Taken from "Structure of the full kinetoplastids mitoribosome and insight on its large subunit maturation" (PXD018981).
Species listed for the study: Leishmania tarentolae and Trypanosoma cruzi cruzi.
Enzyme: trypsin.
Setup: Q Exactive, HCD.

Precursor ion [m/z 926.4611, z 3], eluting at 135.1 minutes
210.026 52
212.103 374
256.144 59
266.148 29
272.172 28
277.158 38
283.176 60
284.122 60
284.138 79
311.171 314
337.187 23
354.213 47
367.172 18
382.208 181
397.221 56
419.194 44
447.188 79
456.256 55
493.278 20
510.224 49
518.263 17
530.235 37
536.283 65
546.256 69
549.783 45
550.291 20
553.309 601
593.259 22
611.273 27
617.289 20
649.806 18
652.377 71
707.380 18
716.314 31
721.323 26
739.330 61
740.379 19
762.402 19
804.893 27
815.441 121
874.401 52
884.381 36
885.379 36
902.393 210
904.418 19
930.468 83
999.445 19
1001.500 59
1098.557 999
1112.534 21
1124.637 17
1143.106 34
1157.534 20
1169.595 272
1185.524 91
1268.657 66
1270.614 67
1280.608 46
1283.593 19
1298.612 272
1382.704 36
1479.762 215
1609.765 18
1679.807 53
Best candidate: WWHTQYPWLPNVAPADYVPPSPR - 0.99
Mods: none
Elemental formula: C135H181N33O32
Theoretical neutral mass: 2776.3550 Da
Precursor error: +2.3 ppm
Cleavages seen: 18 of 22
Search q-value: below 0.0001
Neutral mass: 2776.361 Da
Stretches of unproven order: W1-H3, P20-S21, P22-R23
Fragment annotation:
272.17 y2
456.26 y4
553.31 y5
277.16 y5++
652.38 y6
815.44 y7
930.47 y8
1001.50 y9
1098.56 y10
549.78 y10++
1169.60 y11
1268.66 y12
1382.70 y13
1479.76 y14
740.38 y14++
510.22 b3
611.27 b4
739.33 b5
902.39 b6
999.45 b7
1185.52 b8
1298.61 b9
649.81 b9++
804.89 b12++
1679.81 b13
536.28 y5-NH3
721.32 b5-H2O
884.38 b6-H2O
1280.61 b9-H2O
874.40 a6
1157.53 a8
1270.61 a9
212.10 PN internal
256.14 PW-CO internal
284.12 PAD internal
284.14 PW internal
311.17 PNV internal
367.17 HTQ internal
382.21 PNVA internal
397.22 PWL internal
447.19 PADY internal
530.24 HTQY internal
546.26 PADYV internal
885.38 b6-H2O M+1